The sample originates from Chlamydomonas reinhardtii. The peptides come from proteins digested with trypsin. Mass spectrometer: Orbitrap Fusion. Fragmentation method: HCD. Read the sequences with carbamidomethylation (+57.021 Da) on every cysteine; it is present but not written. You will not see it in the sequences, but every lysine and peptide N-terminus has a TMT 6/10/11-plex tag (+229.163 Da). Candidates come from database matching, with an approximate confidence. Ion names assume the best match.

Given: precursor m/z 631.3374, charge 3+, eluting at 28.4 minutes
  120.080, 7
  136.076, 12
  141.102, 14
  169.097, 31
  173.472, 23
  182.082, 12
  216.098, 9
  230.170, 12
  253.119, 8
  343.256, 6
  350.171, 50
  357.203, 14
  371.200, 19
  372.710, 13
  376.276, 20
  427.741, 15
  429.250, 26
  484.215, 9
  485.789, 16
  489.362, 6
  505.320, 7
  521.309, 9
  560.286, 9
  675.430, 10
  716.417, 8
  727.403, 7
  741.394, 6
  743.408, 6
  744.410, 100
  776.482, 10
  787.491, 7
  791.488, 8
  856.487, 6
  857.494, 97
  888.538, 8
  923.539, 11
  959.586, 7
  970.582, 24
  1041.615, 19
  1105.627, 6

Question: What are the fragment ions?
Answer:
- y1, 182.082
- y2, 253.119
- y3, 350.171
- b3, 560.286
- b5, 744.410
- b6, 857.494
- b7, 970.582
- b8, 1041.615
- a5, 716.417
- int(AP-CO), 141.102
- int(AP), 169.097
- int(TN), 216.098
- immonium Y, 136.076
- whole tag, 230.170

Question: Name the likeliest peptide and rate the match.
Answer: DTNALLLAGSANTAPAY 99%

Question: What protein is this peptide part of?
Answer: Uncharacterized protein (CHLRE_09g392867v5, A0A2K3DCH9), residues 1228 to 1244 (shared; other genes: 1).

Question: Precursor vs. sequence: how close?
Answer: A theoretical m/z of 631.3369 puts the error at +0.7 ppm.